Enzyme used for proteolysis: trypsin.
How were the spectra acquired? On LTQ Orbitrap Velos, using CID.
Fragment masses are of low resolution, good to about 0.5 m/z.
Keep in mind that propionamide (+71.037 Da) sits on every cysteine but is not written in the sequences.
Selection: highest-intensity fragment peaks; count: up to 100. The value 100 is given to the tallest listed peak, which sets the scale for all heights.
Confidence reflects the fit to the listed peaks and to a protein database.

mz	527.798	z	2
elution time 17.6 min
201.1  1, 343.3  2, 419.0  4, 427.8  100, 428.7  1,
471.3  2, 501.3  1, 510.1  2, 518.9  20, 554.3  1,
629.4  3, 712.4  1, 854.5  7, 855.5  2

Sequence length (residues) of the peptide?
It contains 11 residues.

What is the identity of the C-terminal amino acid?
Lysine, written K.

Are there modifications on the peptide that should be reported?
None.

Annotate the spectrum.
343.3: y3, 419.0: y9-H2O^2+, 427.8: y9^2+, 471.3: y10^2+, 501.3: y5, 518.9: prec-H2O^2+, 629.4: y7, 712.4: b8, 854.5: y9, 855.5: y9 isotope

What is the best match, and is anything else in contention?
LSPQGAGTPVK
Confidence: near certain
Next best: none

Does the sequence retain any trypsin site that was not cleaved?
None.

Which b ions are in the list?
b8.